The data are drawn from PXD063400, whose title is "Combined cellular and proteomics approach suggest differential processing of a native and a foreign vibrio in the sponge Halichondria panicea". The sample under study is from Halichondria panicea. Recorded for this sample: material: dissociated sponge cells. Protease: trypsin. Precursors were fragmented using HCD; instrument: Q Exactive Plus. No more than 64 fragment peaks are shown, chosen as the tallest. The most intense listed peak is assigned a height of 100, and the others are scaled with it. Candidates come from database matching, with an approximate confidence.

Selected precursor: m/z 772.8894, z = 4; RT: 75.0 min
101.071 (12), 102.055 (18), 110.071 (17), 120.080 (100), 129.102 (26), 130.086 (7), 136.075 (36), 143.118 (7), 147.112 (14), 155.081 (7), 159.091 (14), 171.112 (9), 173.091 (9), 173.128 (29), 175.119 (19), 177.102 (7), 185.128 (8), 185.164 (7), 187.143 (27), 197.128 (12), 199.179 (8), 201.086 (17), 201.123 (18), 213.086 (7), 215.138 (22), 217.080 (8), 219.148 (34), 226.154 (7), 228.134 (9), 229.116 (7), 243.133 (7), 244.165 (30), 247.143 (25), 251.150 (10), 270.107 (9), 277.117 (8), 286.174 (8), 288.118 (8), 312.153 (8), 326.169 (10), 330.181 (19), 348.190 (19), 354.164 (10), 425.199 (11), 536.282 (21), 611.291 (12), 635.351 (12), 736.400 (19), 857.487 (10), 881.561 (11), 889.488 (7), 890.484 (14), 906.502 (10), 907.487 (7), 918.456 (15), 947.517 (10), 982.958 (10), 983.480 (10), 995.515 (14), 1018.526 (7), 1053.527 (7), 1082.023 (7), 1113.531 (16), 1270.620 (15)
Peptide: VFTLAESLGGFESLVEHPWSM(ox)THASIPK at M+2
Confidence: very likely
Modified residues: oxidation on M21 | Formula: C141H212N34O42S | Theoretical neutral mass: 3085.5219 Da | Matched intensity: 47% | Bond coverage: 7 of 27 | Order not fixed by the main ion series: V1-F2, L4-L8, G9-E12, S13-H17, P18-I26
Peak identities: 102.055 is E immonium | 110.071 is H immonium | 120.080 is F immonium | 129.102 is y1-H2O | 130.086 is y1-NH3 | 147.112 is y1 | 159.091 is W immonium | 219.148 is a2 | 226.154 is y2-H2O | 228.134 is internal LGG | 244.165 is y2 | 247.143 is b2 | 270.107 is internal AES-H2O | 286.174 is internal TLA | 288.118 is internal AES | 330.181 is b3-H2O | 348.190 is b3 | 635.351 is y6-NH3 | 736.400 is y7-NH3 | 918.456 is y16²⁺ | 1113.531 is y20²⁺ | 1270.620 is y11